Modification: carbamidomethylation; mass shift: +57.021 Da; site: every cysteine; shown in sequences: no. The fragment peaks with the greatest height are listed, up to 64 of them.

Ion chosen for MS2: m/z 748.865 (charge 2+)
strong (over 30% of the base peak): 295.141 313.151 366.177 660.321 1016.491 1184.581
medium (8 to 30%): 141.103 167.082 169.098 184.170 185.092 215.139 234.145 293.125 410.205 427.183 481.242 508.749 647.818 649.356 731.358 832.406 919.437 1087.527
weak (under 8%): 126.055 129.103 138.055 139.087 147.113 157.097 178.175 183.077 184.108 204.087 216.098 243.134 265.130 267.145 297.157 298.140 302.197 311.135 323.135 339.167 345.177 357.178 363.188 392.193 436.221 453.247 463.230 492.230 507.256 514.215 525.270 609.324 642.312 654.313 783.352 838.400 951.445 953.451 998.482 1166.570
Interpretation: PSQPAPSTAPAEESK
Posterior probability: 0.99
PTMs: none
Molecular formula: C63H101N17O25
Calculated mass: 1495.7155 Da
Explained intensity: 75%
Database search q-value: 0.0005
Order not fixed by the main ion series: P1-S2, P10-A11
Fragment annotation:
147.113	y1
234.145	y2
363.188	y3
492.230	y4
660.321	y6
731.358	y7
832.406	y8
919.437	y9
1016.491	y10
508.749	y10^2+
1087.527	y11
1184.581	y12
185.092	b2
313.151	b3
410.205	b4
481.242	b5
129.103	y1-H2O
345.177	y3-H2O
642.312	y6-H2O
357.178	y7-H2O^2+
998.482	y10-H2O
1166.570	y12-H2O
647.818	y13-H2O^2+
167.082	b2-H2O
295.141	b3-H2O
392.193	b4-H2O
463.230	b5-H2O
157.097	a2
453.247	a5
141.103	internal PA-CO
169.098	internal PA
216.098	internal SQ
297.157	internal QPA
298.140	internal PAE
427.183	internal PAEE
514.215	internal PAEES
525.270	internal PAPSTA

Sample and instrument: The proteins were cleaved with trypsin. Which instrument and fragmentation? Orbitrap Fusion Lumos and HCD.